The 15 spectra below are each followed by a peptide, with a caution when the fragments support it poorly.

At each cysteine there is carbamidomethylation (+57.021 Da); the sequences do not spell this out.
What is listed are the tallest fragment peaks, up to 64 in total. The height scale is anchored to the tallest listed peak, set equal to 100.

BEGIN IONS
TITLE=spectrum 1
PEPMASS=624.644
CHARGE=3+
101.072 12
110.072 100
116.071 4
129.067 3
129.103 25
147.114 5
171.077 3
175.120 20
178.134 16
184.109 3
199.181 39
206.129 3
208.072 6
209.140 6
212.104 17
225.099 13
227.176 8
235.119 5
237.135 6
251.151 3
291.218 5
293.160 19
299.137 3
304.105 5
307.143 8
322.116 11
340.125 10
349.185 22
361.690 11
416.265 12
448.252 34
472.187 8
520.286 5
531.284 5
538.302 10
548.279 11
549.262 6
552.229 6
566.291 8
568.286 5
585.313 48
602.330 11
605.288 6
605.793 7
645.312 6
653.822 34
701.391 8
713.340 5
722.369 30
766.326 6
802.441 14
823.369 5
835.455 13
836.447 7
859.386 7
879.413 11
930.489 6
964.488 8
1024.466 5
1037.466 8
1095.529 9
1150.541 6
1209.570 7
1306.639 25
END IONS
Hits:
- LIDSHPNMELHHVSSR (prob. 0.99)
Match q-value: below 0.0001; Taxon: Neurospora crassa
Explained peaks:
immonium H	110.072
y(1)	175.120
internal PN-CO	184.109
a(2)	199.181
internal HV-CO	209.140
internal PN	212.104
internal SH	225.099
b(2)	227.176
internal HP	235.119
internal HV	237.135
internal LH	251.151
y(5)^2+	293.160
internal DSH-H2O	322.116
internal DSH	340.125
y(3)	349.185
y(6)^2+	361.690
y(4)	448.252
internal PNME	472.187
a(5)	538.302
y(9)^2+	548.279
b(5)	566.291
y(5)-NH3	568.286
y(5)	585.313
y(10)^2+	605.288
y(10)^2+ isotope	605.793
y(11)-NH3^2+	645.312
y(11)^2+	653.822
y(12)-H2O^2+	713.340
y(6)	722.369
y(14)^2+	823.369
y(7)	835.455
y(8)	964.488
b(9)	1037.466
y(9)	1095.529
b(10)	1150.541
y(10)	1209.570
y(11)	1306.639

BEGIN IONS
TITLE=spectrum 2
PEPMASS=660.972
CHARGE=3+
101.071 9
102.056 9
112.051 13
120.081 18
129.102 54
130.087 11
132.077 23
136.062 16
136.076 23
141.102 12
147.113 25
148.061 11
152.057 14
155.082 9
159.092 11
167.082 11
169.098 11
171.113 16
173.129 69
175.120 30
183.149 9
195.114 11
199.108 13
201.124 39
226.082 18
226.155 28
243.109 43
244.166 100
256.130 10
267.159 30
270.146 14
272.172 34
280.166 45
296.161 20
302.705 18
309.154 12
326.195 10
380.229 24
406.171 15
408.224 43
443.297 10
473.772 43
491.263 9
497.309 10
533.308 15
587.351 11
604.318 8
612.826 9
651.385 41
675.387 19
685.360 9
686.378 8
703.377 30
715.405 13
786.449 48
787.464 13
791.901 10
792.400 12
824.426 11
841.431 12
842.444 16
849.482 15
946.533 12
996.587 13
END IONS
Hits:
- NQYTFDS[Phospho]VPPTPGPGVPK (prob. 0.70)
- NQYT[Phospho]FDSVPPTPGPGVPK (prob. 0.15)
The doubt is over which residue is modified.
Taxon: Neurospora crassa
Explained peaks (top candidate):
immonium Q	101.071
immonium F	120.081
y(1)-H2O	129.102
y(1)-NH3	130.087
immonium Y	136.076
y(1)	147.113
b(2)-NH3	226.082
y(2)-H2O	226.155
b(2)	243.109
y(2)	244.166
internal TPG	256.130
internal PPT	296.161
internal PGPG	309.154
y(7)^2+	326.195
b(3)	406.171
internal PGPGV	408.224
y(10)^2+	473.772
y(5)	497.309
y(7)	651.385
y(9)	849.482
y(10)	946.533

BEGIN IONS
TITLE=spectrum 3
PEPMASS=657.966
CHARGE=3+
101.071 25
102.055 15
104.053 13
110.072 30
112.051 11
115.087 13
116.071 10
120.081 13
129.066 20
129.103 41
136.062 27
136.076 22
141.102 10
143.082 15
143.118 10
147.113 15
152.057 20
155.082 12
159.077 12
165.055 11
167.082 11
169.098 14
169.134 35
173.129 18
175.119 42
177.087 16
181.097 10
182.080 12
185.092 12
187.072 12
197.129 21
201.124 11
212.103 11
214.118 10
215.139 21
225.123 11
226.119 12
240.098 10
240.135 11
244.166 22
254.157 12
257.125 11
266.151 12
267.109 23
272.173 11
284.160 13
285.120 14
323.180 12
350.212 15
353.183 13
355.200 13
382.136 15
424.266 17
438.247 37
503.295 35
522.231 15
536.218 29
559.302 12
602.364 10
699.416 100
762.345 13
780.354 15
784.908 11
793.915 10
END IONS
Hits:
- SSTM[Oxidation]EQQQS[Phospho]GIPVSIQR (prob. 0.60)
- S[Phospho]STM[Oxidation]EQQQSGIPVSIQR (prob. 0.15)
- SS[Phospho]TM[Oxidation]EQQQSGIPVSIQR (prob. 0.10)
- SST[Phospho]M[Oxidation]EQQQSGIPVSIQR (prob. 0.05)
The doubt is over which residue is modified.
Taxon: Neurospora crassa
Explained peaks (top candidate):
immonium Q	101.071
immonium E	102.055
immonium M	104.053
y(1)	175.119
y(6)^2+	350.212
y(4)	503.295
y(5)	602.364
y(6)	699.416

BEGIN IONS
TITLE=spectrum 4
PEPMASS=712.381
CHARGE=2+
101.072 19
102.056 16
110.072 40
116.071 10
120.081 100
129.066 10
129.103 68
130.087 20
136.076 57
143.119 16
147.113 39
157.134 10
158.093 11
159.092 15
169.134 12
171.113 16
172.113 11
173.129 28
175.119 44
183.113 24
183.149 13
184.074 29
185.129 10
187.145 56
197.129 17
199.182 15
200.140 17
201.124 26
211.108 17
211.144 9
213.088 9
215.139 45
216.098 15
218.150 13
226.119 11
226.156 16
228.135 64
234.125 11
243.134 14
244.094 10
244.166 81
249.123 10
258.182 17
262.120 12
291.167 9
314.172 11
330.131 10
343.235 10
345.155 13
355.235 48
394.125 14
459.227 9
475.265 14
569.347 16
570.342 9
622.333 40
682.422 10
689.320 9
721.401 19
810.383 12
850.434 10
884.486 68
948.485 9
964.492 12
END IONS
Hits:
- INFTLYDDVVPK (prob. 0.90)
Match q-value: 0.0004; Taxon: Neurospora crassa
Explained peaks:
immonium F	120.081
y(1)-H2O	129.103
y(1)-NH3	130.087
immonium Y	136.076
y(1)	147.113
a(2)	200.140
b(2)-NH3	211.108
y(2)-H2O	226.156
b(2)	228.135
y(2)	244.166
internal DVV	314.172
internal DDV	330.131
y(3)	343.235
internal YDD	394.125
b(4)-NH3	459.227

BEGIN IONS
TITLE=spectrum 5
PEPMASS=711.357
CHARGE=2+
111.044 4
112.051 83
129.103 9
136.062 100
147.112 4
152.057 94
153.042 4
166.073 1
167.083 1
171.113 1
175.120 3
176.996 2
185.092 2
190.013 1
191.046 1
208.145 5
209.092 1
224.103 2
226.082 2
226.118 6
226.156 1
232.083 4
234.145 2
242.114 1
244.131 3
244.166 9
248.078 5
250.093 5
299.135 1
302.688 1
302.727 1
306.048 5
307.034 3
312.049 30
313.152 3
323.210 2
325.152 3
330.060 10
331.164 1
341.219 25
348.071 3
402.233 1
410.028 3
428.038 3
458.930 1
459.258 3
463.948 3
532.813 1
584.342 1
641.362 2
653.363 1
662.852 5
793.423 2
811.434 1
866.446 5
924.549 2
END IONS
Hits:
- ASTT[Phospho]GPTASKVPPK (prob. 0.75)
Explained peaks:
y(1)-H2O	129.103
y(1)	147.112
y(2)-H2O	226.156
b(3)-H2O	242.114
y(2)	244.166
y(3)-H2O	323.210
y(3)	341.219
y(11)-H3PO4^2+	532.813
y(9)	924.549

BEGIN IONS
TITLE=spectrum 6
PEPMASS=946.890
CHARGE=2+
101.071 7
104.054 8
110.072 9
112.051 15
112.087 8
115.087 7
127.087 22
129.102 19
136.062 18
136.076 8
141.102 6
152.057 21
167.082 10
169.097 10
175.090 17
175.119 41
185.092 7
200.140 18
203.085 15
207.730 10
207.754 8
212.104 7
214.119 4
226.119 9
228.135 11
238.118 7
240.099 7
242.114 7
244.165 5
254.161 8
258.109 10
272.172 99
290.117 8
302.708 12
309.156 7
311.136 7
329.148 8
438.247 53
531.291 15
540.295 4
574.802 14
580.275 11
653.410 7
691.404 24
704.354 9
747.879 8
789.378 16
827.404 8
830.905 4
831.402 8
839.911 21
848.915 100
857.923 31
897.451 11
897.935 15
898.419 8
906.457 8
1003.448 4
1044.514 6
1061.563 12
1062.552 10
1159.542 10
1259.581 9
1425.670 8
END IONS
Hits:
- AMSSTASPFGS[Phospho]PRPS[Phospho]PR (prob. 0.85)
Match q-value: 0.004; Taxon: Neurospora crassa
Explained peaks:
immonium M	104.054
immonium R-NH3	112.087
a(2)	175.090
y(1)	175.119
b(2)	203.085
y(2)-H2O	254.161
y(2)	272.172
b(3)	290.117
y(4)-H3PO4	438.247
y(10)-H3PO4^2+	580.275
y(6)-H3PO4	691.404
y(6)	789.378
y(10)-H3PO4	1159.542
b(13)-H3PO4	1259.581

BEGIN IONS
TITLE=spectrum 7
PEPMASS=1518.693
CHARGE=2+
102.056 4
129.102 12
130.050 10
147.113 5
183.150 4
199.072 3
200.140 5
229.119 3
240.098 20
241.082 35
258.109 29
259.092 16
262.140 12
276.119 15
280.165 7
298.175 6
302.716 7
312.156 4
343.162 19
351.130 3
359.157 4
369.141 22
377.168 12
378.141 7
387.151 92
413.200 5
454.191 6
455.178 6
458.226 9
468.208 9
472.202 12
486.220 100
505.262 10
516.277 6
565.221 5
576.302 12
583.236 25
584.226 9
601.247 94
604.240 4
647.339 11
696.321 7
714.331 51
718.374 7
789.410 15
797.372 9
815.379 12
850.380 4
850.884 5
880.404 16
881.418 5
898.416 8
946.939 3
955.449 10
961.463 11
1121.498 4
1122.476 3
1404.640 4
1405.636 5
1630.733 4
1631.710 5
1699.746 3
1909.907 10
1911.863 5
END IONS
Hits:
- [Acetyl]-SEQVDLTTIPIS[Phospho]PEGGNTNGDAAAAKDDK (prob. 0.99)
Taxon: Neurospora crassa
Explained peaks:
a(1)	102.056
y(1)-H2O	129.102
b(1)	130.050
y(1)	147.113
internal AK	200.140
internal DL	229.119
internal EQ-H2O	240.098
b(2)-H2O	241.082
internal EQ	258.109
b(2)	259.092
y(2)	262.140
internal QVD	343.162
a(3)	359.157
b(3)-H2O	369.141
y(3)	377.168
internal PIS[Phospho]	378.141
b(3)	387.151
a(4)	458.226
b(4)-H2O	468.208
internal EQVD	472.202
b(4)	486.220
y(4)	505.262
y(5)	576.302
b(5)-H2O	583.236
b(5)-NH3	584.226
b(5)	601.247
internal PIS[Phospho]PE	604.240
y(6)	647.339
b(6)-H2O	696.321
b(6)	714.331
y(7)	718.374
y(8)	789.410
b(7)-H2O	797.372
b(7)	815.379
y(18)-H3PO4^2+	850.380
y(18)-H3PO4^2+ isotope	850.884
b(8)-H2O	898.416
y(20)-H3PO4^2+	955.449
y(10)	961.463
y(15)	1404.640
y(15) isotope	1405.636
y(17)	1630.733
y(18)-H3PO4	1699.746
y(20)-H3PO4	1909.907

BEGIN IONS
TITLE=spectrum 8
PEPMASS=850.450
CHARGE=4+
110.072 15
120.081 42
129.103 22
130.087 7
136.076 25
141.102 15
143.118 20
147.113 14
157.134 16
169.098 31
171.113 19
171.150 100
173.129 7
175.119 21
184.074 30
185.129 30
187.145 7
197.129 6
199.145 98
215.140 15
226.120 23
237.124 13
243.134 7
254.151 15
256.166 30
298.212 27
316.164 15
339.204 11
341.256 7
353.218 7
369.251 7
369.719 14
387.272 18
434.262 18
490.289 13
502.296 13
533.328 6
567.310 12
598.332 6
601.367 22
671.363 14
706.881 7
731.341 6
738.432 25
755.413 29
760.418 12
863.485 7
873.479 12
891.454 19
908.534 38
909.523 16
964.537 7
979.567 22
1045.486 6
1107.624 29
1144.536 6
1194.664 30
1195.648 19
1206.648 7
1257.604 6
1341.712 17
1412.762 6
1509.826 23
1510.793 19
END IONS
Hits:
- VVVATYFGDIVHNFDVLPAFSGAAGLHVDLVR (prob. 0.90)
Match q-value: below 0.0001; Taxon: Neurospora crassa
Explained peaks:
immonium H	110.072
immonium F	120.081
immonium Y	136.076
internal PA-CO	141.102
internal VA-CO	143.118
internal PA	169.098
internal VA	171.113
a(2)	171.150
y(1)	175.119
b(2)	199.145
b(3)	298.212
internal PAF	316.164
a(4)	341.256
b(4)	369.251
y(6)^2+	369.719
y(3)	387.272
y(9)^2+	490.289
y(4)	502.296
y(5)	601.367
y(13)^2+	671.363
y(14)^2+	706.881
y(6)	738.432
y(15)^2+	755.413
y(8)	908.534
y(9)	979.567
y(11)	1107.624
y(12)	1194.664
y(13)	1341.712
y(14)	1412.762
y(15)	1509.826

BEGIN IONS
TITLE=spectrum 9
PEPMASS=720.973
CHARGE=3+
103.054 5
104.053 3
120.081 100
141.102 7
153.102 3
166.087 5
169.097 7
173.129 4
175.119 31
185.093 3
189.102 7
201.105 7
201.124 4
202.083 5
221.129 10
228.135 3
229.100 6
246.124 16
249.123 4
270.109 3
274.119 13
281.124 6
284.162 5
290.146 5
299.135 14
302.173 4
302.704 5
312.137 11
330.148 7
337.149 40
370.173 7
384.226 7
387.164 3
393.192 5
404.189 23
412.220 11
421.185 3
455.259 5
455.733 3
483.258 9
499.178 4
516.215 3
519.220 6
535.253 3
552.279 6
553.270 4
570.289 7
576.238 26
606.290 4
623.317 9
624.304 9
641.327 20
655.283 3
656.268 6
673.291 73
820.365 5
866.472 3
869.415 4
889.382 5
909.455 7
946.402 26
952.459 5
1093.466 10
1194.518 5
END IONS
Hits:
- APSNISAPMTFGS[Phospho]FPGDNDR (prob. 0.99)
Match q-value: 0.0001; Taxon: Neurospora crassa
Explained peaks:
immonium M	104.053
immonium F	120.081
a(2)	141.102
b(2)	169.097
internal IS-CO	173.129
y(1)	175.119
internal PS	185.093
internal PM-CO	201.105
internal IS	201.124
internal SN	202.083
internal TF-CO	221.129
a(3)	228.135
internal PM	229.100
internal TF	249.123
internal PGD	270.109
internal PSN-H2O	281.124
y(2)	290.146
internal PSN	299.135
internal PMT-H2O	312.137
internal PMT	330.148
y(6)^2+	337.149
b(4)	370.173
y(3)-NH3	387.164
y(3)	404.189
internal PSNI	412.220
a(5)	455.259
b(5)	483.258
internal PGDND	499.178
y(4)	519.220
b(6)-H2O	552.279
b(6)	570.289
y(5)	576.238
b(7)-H2O	623.317
b(7)-NH3	624.304
b(7)	641.327
y(6)-H2O	655.283
y(6)-NH3	656.268
y(6)	673.291
y(7)	820.365
b(9)	869.415
y(8)-H3PO4	889.382
y(9)-H3PO4	946.402
b(10)-H2O	952.459
y(10)-H3PO4	1093.466
y(11)-H3PO4	1194.518

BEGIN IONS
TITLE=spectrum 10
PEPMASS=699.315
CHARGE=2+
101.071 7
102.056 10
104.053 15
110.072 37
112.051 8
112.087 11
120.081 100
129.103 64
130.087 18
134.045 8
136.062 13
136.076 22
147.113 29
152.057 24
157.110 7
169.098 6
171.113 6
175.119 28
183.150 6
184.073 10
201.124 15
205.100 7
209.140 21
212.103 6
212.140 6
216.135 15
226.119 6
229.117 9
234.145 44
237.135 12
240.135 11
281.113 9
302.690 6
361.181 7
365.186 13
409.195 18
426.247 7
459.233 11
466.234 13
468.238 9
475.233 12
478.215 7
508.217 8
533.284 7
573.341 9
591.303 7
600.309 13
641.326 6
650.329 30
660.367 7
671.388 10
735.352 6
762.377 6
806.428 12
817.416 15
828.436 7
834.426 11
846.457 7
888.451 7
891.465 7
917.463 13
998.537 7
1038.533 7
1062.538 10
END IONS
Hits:
- RHDS[Phospho]LSGVTMSK (prob. 0.80)
- RHDSLS[Phospho]GVTMSK (prob. 0.20)
The doubt is over which residue is modified.
Taxon: Neurospora crassa
Explained peaks (top candidate):
immonium M	104.053
immonium H	110.072
immonium R-NH3	112.087
y(1)-H2O	129.103
y(1)-NH3	130.087
y(1)	147.113
y(2)-H2O	216.135
y(2)	234.145
y(3)	365.186
b(3)	409.195
y(4)	466.234
b(9)-H3PO4^2+	468.238
b(4)-H3PO4	478.215
b(9)-H2O^2+	508.217
b(5)-H3PO4	591.303
precursor-H3PO4^2+	650.329
b(7)-H3PO4	735.352
b(8)-H3PO4	834.426
y(9)-H3PO4	891.465

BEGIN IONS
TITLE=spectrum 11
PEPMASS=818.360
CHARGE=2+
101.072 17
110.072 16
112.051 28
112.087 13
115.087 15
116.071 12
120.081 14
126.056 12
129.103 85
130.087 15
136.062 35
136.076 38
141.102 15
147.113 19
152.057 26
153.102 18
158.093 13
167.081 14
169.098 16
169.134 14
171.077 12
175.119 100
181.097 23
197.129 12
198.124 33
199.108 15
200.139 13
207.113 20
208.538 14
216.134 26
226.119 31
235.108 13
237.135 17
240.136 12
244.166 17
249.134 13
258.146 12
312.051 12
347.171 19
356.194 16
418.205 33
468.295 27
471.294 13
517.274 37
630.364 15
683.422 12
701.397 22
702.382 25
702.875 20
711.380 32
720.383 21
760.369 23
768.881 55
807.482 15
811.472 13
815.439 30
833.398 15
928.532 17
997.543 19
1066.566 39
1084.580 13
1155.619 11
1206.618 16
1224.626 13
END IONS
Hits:
- KSS[Phospho]ASS[Phospho]LNAIVAGDR (prob. 0.70)
- KS[Phospho]SASS[Phospho]LNAIVAGDR (prob. 0.20)
The doubt is over which residue is modified.
Taxon: Neurospora crassa
Explained peaks (top candidate):
immonium R-NH3	112.087
y(1)-NH3	158.093
y(1)	175.119
b(2)-H2O	198.124
b(2)-NH3	199.108
b(2)	216.134
y(3)	347.171
b(4)-H3PO4	356.194
y(4)	418.205
y(5)	517.274
y(6)	630.364
y(7)	701.397
y(8)	815.439
y(9)	928.532
y(10)-H3PO4	997.543
y(11)-H3PO4	1084.580
y(12)-H3PO4	1155.619

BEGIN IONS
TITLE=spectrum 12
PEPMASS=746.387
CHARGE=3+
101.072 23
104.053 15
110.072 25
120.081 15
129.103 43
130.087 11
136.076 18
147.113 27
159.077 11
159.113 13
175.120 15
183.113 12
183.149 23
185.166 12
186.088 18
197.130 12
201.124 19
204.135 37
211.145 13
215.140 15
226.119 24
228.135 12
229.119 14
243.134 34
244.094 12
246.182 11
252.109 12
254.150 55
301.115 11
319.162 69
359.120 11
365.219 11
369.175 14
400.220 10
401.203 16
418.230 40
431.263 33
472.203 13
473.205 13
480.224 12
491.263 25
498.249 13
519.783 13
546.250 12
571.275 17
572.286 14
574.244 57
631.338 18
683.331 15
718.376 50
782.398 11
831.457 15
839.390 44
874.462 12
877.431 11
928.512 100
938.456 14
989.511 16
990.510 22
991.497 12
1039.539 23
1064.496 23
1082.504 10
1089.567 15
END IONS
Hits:
- MSFHAPPAVGSVQPLSAEGQVK (prob. 0.99)
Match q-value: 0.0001; Taxon: Neurospora crassa
Explained peaks:
immonium Q	101.072
immonium M	104.053
immonium H	110.072
immonium F	120.081
y(1)-H2O	129.103
y(1)-NH3	130.087
y(1)	147.113
internal AVG	228.135
y(2)	246.182
b(4)^2+	252.109
internal PPAV	365.219
internal LSAE	401.203
y(4)	431.263
b(10)^2+	498.249
y(10)-H2O^2+	519.783
a(5)	546.250
b(5)	574.244
y(6)	631.338
y(7)	718.376
y(8)	831.457
b(8)	839.390
y(9)	928.512
b(9)	938.456
y(10)-NH3	1039.539
b(11)-H2O	1064.496
b(11)	1082.504

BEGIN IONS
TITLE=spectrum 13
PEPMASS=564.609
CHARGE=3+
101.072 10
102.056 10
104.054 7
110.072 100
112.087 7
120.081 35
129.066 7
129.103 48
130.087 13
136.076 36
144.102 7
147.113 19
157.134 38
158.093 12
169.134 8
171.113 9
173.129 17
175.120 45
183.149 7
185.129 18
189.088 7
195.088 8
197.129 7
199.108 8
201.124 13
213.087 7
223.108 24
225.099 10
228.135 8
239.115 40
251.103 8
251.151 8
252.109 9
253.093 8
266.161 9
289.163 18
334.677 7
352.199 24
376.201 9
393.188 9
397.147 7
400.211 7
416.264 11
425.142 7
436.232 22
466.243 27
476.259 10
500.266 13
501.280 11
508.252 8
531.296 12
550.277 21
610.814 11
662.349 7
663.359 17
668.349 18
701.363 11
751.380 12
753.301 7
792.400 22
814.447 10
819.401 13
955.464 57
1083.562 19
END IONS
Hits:
- LADGDHKYELNFGGR (prob. 0.99)
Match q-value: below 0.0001; Taxon: Neurospora crassa
Explained peaks:
immonium E	102.056
immonium H	110.072
immonium R-NH3	112.087
immonium F	120.081
immonium Y	136.076
a(2)	157.134
y(1)-NH3	158.093
y(1)	175.120
b(2)	185.129
internal DH-CO	225.099
internal LN	228.135
internal DH	253.093
internal HK	266.161
y(3)	289.163
internal DGDH	425.142
y(4)	436.232
y(5)	550.277
y(10)^2+	610.814
y(6)	663.359
y(7)	792.400
y(8)	955.464
y(9)	1083.562

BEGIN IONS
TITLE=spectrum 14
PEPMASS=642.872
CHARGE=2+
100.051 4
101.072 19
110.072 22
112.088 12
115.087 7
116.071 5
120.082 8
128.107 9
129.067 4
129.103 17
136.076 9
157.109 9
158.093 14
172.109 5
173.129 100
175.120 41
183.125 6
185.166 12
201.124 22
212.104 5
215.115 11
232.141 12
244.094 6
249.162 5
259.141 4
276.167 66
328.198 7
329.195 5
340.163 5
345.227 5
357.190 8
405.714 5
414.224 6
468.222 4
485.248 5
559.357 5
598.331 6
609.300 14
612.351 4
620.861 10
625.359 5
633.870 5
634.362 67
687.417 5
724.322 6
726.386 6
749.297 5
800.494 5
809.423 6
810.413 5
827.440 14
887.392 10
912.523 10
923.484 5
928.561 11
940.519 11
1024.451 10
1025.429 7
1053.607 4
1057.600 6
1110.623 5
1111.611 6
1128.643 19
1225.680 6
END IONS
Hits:
- RAEQLQTIIGR (prob. 0.99)
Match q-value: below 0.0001; Taxon: Neurospora crassa
Explained peaks:
immonium Q	101.072
immonium R-NH3	112.088
y(1)-H2O	157.109
y(1)-NH3	158.093
y(1)	175.120
y(2)-NH3	215.115
y(2)	232.141
y(3)-NH3	328.198
a(3)	329.195
b(3)-NH3	340.163
y(3)	345.227
b(3)	357.190
b(7)-NH3^2+	405.714
b(7)^2+	414.224
b(4)-NH3	468.222
b(4)	485.248
y(5)	559.357
b(5)	598.331
precursor-H2O^2+	633.870
precursor-NH3^2+	634.362
y(6)	687.417
b(6)	726.386
y(7)	800.494
b(7)-H2O	809.423
b(7)-NH3	810.413
b(7)	827.440
a(8)	912.523
b(8)-NH3	923.484
y(8)	928.561
b(8)	940.519
b(9)	1053.607
y(9)	1057.600
b(10)	1110.623
y(10)-NH3	1111.611
y(10)	1128.643

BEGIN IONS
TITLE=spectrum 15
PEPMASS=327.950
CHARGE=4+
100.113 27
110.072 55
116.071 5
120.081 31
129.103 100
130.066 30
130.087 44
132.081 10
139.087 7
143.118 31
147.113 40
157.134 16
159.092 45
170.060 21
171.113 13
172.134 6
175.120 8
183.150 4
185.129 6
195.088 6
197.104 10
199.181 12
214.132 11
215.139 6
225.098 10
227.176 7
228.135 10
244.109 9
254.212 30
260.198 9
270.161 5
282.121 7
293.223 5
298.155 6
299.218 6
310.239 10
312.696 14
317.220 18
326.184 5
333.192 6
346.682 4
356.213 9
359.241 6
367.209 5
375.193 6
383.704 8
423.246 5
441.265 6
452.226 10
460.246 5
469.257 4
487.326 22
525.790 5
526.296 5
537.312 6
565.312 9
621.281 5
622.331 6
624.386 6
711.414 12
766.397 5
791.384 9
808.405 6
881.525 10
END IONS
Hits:
- IKWGLSHGIGLK (prob. 0.99)
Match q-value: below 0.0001; Taxon: Neurospora crassa
Explained peaks:
immonium H	110.072
y(1)-H2O	129.103
y(1)-NH3	130.087
y(1)	147.113
immonium W	159.092
internal GIG	228.135
y(2)	260.198
internal SHG	282.121
y(6)^2+	312.696
y(3)	317.220
y(7)^2+	356.213
y(9)^2+	441.265
y(5)	487.326
y(10)-NH3^2+	525.790
y(10)-NH3^2+ isotope	526.296
y(6)	624.386
y(7)	711.414
y(9)	881.525

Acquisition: Source organism: Neurospora crassa. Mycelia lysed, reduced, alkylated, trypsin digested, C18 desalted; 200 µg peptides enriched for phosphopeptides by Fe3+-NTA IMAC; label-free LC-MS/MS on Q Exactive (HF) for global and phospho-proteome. Peptides were produced with trypsin as the protease.